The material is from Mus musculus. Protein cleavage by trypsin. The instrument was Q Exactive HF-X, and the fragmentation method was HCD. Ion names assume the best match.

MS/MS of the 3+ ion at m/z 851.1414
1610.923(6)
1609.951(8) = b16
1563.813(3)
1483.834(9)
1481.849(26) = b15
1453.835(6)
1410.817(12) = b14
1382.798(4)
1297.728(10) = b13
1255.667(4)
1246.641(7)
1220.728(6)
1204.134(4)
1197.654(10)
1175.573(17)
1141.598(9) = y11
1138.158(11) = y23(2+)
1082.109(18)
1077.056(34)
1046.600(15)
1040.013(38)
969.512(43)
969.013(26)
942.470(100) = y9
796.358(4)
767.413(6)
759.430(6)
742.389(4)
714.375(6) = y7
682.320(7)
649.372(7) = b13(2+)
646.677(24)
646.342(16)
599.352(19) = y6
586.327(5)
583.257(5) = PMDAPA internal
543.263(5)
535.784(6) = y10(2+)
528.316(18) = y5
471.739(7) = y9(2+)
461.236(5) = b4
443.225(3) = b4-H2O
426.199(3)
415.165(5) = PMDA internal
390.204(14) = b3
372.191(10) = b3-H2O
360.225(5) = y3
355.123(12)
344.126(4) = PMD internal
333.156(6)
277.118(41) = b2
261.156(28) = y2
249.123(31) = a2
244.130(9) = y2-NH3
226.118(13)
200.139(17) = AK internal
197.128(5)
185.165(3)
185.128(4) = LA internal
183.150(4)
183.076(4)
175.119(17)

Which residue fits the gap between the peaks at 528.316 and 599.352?
The step is 71.036; alanine (A) has residue mass 71.037 and matches it.

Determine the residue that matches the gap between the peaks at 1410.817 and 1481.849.
The distance between the peaks is 71.032, which fits the residue mass of alanine (A), 71.037.

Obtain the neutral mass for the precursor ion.
It comes to 2550.402 Da, via (m/z − 1.00728) × 3.

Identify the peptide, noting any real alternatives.
EFLAGAARPGLLTLAKPMDAPAVNK
Estimated probability: 99%

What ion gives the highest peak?
The peak at m/z 942.470 belongs to y9, i.e. the last 9 residues (PMDAPAVNK), charge 1+.

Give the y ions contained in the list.
y2, y3, y5, y6, y7, y9, y10, y11 and y23.

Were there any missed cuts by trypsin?
No missed sites.

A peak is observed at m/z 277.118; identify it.
mz=277.118; ion=b2; description=the first 2 residues (EF), charge 1+